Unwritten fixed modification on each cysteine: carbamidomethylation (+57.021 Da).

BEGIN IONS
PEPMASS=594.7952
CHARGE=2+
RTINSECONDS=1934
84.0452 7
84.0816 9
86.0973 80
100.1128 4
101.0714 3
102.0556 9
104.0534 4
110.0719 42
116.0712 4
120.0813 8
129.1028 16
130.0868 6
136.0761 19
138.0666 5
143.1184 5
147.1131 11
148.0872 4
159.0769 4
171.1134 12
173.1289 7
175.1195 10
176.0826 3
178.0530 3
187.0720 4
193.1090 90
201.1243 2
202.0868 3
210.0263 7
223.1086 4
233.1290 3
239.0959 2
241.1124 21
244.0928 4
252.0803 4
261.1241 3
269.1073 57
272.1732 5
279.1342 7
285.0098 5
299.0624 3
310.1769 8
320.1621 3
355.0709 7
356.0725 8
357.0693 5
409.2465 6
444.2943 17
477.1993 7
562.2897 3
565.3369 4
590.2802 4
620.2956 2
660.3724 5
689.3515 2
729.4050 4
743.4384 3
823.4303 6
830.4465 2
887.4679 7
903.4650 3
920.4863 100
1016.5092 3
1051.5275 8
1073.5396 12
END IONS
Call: HMPYTDIVGR
How sure: firm
Elemental formula: C52H81N15O15S
Error: +0.1 ppm
Explained intensity: 54%
Backbone bonds with an ion: 6 of 9
Observed mass: 1187.576 Da
Order not shown by the fragments: T5-D6, I7-G9
Peak labels: 920.4863 -> y8, 86.0973 -> immonium L/I, 269.1073 -> b2, 110.0719 -> immonium H, 241.1124 -> a2, 136.0761 -> immonium Y, 444.2943 -> y4, 175.1195 -> y1, 1051.5275 -> y9, 477.1993 -> int. PYTD, 823.4303 -> y7, 660.3724 -> y6, 104.0534 -> immonium M, 590.2802 -> int. PYTDI, 903.4650 -> y8-17, 261.1241 -> int. PY, 233.1290 -> int. PY-28, 689.3515 -> int. PYTDIV

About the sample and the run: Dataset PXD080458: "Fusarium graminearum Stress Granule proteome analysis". The sample under study is from Fusarium graminearum. Sample conditions: extract: stress granule-enriched fraction. Proteins were digested with trypsin. Spectra were acquired on Q Exactive.